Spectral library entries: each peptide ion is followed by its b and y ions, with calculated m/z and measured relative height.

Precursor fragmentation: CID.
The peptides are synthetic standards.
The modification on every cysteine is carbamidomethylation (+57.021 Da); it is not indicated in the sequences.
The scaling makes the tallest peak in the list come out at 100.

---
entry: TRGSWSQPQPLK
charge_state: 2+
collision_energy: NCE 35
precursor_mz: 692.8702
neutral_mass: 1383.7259
mz_array: [258.156,260.197,338.164,357.250,402.210,450.720,485.308,514.749,535.785,563.275,564.296,582.361,588.289,619.817,642.346,675.321,797.452,803.379,900.432,983.531,1028.491,1127.584,1238.628]
intensity_array: [2.0,2.0,2.0,44.0,3.0,4.0,2.0,5.0,1.0,8.0,5.0,30.0,8.0,3.0,3.0,41.0,8.0,63.0,4.0,4.0,100.0,12.0,19.0]
label: ["b2","y2","b6^2","y3","b4","b8^2","y4","b9^2","y9^2","b10^2","y10^2","y5","b5","b11^2","y11^2","b6","y7","b7","b8","y8","b9","y10","b11"]

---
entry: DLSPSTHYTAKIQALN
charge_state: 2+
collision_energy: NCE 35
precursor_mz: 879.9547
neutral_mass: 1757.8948
mz_array: [316.150,445.241,500.235,511.287,537.249,558.325,601.283,630.341,657.838,673.857,686.420,721.867,722.383,738.342,757.457,765.899,813.928,822.441,858.504,901.405,1002.453,1021.568,1073.490,1158.627,1201.585,1259.674,1314.669,1442.727,1443.759]
intensity_array: [3.0,4.0,2.0,1.0,19.0,3.0,7.0,2.0,8.0,1.0,12.0,11.0,73.0,10.0,47.0,35.0,100.0,33.0,22.0,9.0,13.0,10.0,31.0,9.0,12.0,2.0,9.0,7.0,8.0]
label: ["b3","y4","b5","y9^2","b10^2","y5","b6","y11^2","b12^2","y12^2","y6","b13^2","y13^2","b7","y7","y14^2","b15^2","y15^2","y8","b8","b9","y9","b10","y10","b11","y11","b12","b13","y13"]

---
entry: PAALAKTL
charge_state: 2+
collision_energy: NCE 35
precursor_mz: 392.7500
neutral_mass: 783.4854
mz_array: [132.102,169.097,233.150,240.134,276.679,327.203,344.224,353.218,361.245,424.255,432.282,545.366,552.350,616.403,653.398,687.440]
intensity_array: [5.0,52.0,31.0,31.0,2.0,24.0,1.0,24.0,12.0,30.0,30.0,25.0,48.0,100.0,8.0,30.0]
label: ["y1","b2","y2","b3","b6^2","b7^2","y7^2","b4","y3","b5","y4","y5","b6","y6","b7","y7"]

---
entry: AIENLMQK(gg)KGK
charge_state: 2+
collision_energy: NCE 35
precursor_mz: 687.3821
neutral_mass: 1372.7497
mz_array: [204.134,314.171,332.229,351.716,417.237,428.214,473.779,521.771,530.800,541.298,574.367,585.819,595.322,614.329,651.864,672.339,702.426,800.397,833.466,946.550,1042.535,1060.593,1170.630,1189.636,1227.651]
intensity_array: [8.0,10.0,14.0,1.0,3.0,12.0,6.0,5.0,52.0,26.0,36.0,2.0,100.0,6.0,17.0,10.0,18.0,7.0,87.0,20.0,17.0,24.0,17.0,17.0,11.0]
label: ["y2","b3","y3","y5^2","y6^2","b4","y7^2","b8^2","y8^2","b5","y4","b9^2","y9^2","b10^2","y10^2","b6","y5","b7","y6","y7","b8","y8","b9","y9","b10"]

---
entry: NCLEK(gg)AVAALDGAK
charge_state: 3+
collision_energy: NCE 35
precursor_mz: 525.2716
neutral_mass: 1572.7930
mz_array: [275.081,287.663,323.182,372.716,380.176,388.165,390.198,408.235,415.695,465.229,500.748,503.282,517.208,536.266,574.320,592.808,593.825,645.357,650.367,678.832,714.351,730.382,744.425,759.345,815.462,830.383,929.451]
intensity_array: [16.0,2.0,8.0,14.0,5.0,8.0,12.0,4.0,12.0,66.0,43.0,29.0,19.0,7.0,57.0,9.0,5.0,100.0,41.0,20.0,4.0,4.0,17.0,6.0,4.0,14.0,5.0]
label: ["b2","y6^2","y7^2","y8^2","b5^2","b3","y4","y9^2","b6^2","b7^2","b8^2","y5","b4","b9^2","y6","b10^2","y11^2","y7","y12^2","b12^2","b13^2","y13^2","y8","b5","y9","b6","b7"]

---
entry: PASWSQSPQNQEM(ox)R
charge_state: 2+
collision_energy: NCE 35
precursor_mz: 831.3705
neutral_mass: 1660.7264
mz_array: [256.129,322.154,442.208,451.197,459.709,503.225,529.241,567.254,579.255,610.770,657.299,693.298,703.810,744.331,747.326,918.410,969.442,1005.442,1083.485,1133.500,1211.544,1220.532,1340.587,1406.612,1487.622,1493.644]
intensity_array: [2.1,5.3,6.3,9.5,4.2,1.1,6.3,2.1,10.5,4.2,13.7,17.9,14.7,21.1,13.7,100.0,7.4,57.9,4.2,22.1,4.2,34.7,5.3,4.2,5.3,4.2]
label: ["b3","y2","b4","y3","y7^2","y8^2","b5","y9^2","y4","y10^2","b6","y5","y11^2","b7","y12^2","y7","b9","y8","b10","y9","b11","y10","b12","y11","b13","y12"]

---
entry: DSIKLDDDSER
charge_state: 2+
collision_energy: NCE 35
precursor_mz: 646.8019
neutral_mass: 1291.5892
mz_array: [203.066,304.162,316.150,391.194,489.230,506.221,545.772,589.288,621.247,736.274,849.358,977.453,1090.537]
intensity_array: [2.0,2.0,18.0,4.0,51.0,2.0,38.0,100.0,3.0,5.0,3.0,59.0,3.0]
label: ["b2","y2","b3","y3","y8^2","y4","y9^2","y10^2","y5","y6","y7","y8","y9"]

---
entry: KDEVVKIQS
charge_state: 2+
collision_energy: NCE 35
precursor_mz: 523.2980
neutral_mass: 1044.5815
mz_array: [234.108,244.129,337.216,347.193,373.172,406.747,459.251,470.777,472.240,475.287,571.309,574.356,673.424,699.404,802.467,812.488,917.494,940.546]
intensity_array: [7.0,8.0,2.0,4.0,4.0,3.0,1.0,100.0,8.0,18.0,23.0,18.0,9.0,9.0,16.0,19.0,34.0,1.0]
label: ["y2","b2","y6^2","y3","b3","b7^2","y8^2","b8^2","b4","y4","b5","y5","y6","b6","y7","b7","y8","b8"]